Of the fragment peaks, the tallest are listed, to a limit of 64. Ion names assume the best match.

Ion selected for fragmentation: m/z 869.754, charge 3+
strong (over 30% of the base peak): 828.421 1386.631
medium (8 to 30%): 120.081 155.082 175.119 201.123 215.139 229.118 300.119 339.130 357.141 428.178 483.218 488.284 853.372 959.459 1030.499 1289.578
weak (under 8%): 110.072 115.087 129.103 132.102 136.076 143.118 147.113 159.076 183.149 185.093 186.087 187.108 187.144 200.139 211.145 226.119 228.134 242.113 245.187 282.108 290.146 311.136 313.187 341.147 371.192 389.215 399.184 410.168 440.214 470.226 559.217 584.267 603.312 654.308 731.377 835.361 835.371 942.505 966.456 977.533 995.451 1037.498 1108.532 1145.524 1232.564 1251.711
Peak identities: 175.119 -> y1 +R | 290.146 -> y2 +D | 389.215 -> y3 +V | 488.284 -> y4 +V | 603.312 -> y5 +D | 828.421 -> y7 +PQ | 959.459 -> y8 +M | 1030.499 -> y9 +A | 1145.524 -> y10 +D | 1232.564 -> y11 +S | 1289.578 -> y12 +G | 1386.631 -> y13 +P | 215.139 -> b2 +IT | 853.372 -> b8 | 966.456 -> b9 +I | 1037.498 -> b10 +A | 1108.532 -> b11 +A | 399.184 -> b4-H2O | 835.361 -> b8-H2O | 187.144 -> a2 | 155.082 -> int. PG | 159.076 -> int. TG | 183.149 -> int. LP-CO | 211.145 -> int. LP | 226.119 -> int. PQ | 242.113 -> int. PGS | 313.187 -> int. GIAA | 341.147 -> int. PQD | 357.141 -> int. PGSD | 428.178 -> int. PGSDA | 440.214 -> int. PQDV | 559.217 -> int. PGSDAM | 654.308 -> int. PQDVVD | 120.081 -> imm(F)
Putative IDs:
1. ITSDFMTGIAALPGSDAMPQDVVDR (0.99)
Mods: none
Theoretical neutral mass: 2606.2356 Da
Intensity explained: 71%
Backbone bonds with an ion: 17 of 24
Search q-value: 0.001
Precursor neutral mass: 2606.240 Da
Cleavage: one end was not made by the enzyme
Residues whose order the peaks leave open: I1-T2, S3-G8, P19-Q20

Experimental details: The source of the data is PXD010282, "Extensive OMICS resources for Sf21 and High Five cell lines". The study covers Spodoptera frugiperda and Trichoplusia ni. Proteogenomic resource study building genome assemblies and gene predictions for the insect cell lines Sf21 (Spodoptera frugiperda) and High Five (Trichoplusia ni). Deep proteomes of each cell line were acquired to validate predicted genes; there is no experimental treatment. The sample: strain: Sf21; material: cells; extract: tryptic peptides, high pH reversed-phase prefractionated; method: MaxQuant Andromeda peak list, HCD FTMS. The sample was digested using trypsin. Charge deconvolution was applied to those fragments whose charge was readable.